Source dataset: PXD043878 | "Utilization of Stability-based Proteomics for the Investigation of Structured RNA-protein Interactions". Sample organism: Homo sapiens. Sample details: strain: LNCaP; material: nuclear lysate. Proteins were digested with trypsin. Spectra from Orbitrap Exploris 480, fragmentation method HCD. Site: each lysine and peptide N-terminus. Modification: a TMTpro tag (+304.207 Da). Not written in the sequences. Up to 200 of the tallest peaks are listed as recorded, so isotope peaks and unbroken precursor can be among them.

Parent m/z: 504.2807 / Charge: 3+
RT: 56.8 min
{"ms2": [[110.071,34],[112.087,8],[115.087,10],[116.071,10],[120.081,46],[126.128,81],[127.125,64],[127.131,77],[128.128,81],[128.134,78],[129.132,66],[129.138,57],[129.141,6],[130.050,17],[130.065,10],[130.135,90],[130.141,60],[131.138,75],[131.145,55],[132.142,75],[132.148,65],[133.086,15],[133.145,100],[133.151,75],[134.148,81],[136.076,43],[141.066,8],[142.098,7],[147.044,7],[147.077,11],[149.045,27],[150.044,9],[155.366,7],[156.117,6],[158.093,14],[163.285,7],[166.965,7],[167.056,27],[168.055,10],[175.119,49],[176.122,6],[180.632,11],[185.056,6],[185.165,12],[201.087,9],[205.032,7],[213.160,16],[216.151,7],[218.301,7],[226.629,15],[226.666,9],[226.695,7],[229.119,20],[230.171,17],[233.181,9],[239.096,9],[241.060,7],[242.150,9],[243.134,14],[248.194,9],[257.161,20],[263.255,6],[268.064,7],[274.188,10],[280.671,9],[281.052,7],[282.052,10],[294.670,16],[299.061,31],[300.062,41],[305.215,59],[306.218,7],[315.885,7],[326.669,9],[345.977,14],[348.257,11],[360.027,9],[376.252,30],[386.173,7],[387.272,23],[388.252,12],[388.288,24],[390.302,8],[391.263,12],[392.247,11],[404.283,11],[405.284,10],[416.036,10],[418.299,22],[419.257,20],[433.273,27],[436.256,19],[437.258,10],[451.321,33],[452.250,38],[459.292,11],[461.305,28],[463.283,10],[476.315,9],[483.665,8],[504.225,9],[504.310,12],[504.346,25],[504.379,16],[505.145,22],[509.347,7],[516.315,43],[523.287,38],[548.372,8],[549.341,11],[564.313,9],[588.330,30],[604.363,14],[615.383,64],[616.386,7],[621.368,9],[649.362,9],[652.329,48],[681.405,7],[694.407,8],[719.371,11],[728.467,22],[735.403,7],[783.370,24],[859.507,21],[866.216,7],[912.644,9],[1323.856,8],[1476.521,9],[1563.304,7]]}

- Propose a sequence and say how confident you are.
  M(ox)AEMLVELVR (confident, 99%)

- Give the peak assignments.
  immonium R-NH3 at 112.087 | reporter at 126.128 | reporter at 127.125 | reporter at 127.131 | reporter at 128.128 | reporter at 128.134 | reporter at 129.132 | reporter at 129.138 | reporter at 129.141 | reporter at 130.135 | reporter at 130.141 | reporter at 131.138 | reporter at 131.145 | reporter at 132.142 | reporter at 132.148 | reporter at 133.145 | reporter at 133.151 | reporter at 134.148 | y(1)-NH3 at 158.093 | y(1) at 175.119 | y(1) isotope at 176.122 | y(2)-NH3 at 257.161 | y(2) at 274.188 | tag ion at 305.215 | tag ion isotope at 306.218 | y(3) at 387.272 | b(1) at 452.250 | b(2)-CH4SO at 459.292 | y(4) at 516.315 | b(2) at 523.287 | b(3)-CH4SO at 588.330 | y(5) at 615.383 | y(5) isotope at 616.386 | b(3) at 652.329 | b(4)-CH4SO at 719.371 | y(6) at 728.467 | b(4) at 783.370 | y(7) at 859.507